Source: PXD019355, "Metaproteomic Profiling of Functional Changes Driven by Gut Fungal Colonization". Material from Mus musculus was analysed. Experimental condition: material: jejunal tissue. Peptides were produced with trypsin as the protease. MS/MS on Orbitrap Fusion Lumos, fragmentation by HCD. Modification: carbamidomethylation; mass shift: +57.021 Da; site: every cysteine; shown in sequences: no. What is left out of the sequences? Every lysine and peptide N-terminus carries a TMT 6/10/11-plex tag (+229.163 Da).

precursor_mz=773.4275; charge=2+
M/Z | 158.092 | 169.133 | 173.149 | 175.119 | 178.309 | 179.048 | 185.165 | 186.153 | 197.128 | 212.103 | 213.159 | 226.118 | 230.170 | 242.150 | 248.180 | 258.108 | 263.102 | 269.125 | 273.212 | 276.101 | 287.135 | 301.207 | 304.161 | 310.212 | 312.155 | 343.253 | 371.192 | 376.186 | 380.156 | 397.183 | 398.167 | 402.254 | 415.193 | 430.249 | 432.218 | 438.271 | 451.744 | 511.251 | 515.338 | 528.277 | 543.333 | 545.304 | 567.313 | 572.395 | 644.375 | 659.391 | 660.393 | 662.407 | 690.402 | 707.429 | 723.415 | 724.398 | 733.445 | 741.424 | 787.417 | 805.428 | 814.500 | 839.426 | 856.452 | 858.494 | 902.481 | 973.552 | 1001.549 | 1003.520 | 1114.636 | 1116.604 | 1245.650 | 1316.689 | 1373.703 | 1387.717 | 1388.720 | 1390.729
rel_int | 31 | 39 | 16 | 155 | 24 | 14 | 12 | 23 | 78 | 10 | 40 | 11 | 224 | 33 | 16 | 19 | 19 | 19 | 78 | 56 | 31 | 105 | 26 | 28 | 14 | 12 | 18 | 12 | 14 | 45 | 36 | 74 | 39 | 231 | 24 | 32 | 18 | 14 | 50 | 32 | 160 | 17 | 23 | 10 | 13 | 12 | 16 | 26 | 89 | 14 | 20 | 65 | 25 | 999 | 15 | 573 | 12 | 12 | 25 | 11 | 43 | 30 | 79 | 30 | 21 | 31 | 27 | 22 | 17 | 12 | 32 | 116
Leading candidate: AELFDPVIQER
Confidence: 99%
Not ruled out: none
Modified residues: only the fixed ones | Elemental formula: C67[13C]4H113N16[15N]O21 | Calculated mass: 1544.8401 Da | Precursor error: +0.2 ppm | Explained intensity: 86% | Cleavages seen: 10 of 10 | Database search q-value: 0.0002 | Source protein: Creatine kinase U-type, mitochondrial (Ckmt1, P30275) | Location: 120-130 | Specificity: one end was not made by the enzyme
Fragment matches:
158.09 → y1-NH3+
169.13 → internal PV-CO
175.12 → y1+
185.17 → internal VI-CO
197.13 → internal PV
213.16 → internal VI
230.17 → tag ion
242.15 → internal IQ
258.11 → internal QE
263.10 → internal FD
273.21 → a1+
287.14 → y2-NH3+
301.21 → b1+
304.16 → y2+
310.21 → internal PVI
312.16 → internal DPV
371.19 → internal IQE
376.19 → internal LFD
402.25 → a2+
415.19 → y3-NH3+
430.25 → b2+
432.22 → y3+
438.27 → internal PVIQ
515.34 → a3+
528.28 → y4-NH3+
543.33 → b3+
545.30 → y4+
567.31 → internal PVIQE
644.38 → y5+
662.41 → a4+
690.40 → b4+
723.42 → y6-H2O+
724.40 → y6-NH3+
741.42 → y6+
787.42 → b5-H2O+
805.43 → b5+
839.43 → y7-NH3+
856.45 → y7+
902.48 → b6+
973.55 → a7+
1001.55 → b7+
1003.52 → y8+
1114.64 → b8+
1116.60 → y9+
1245.65 → y10+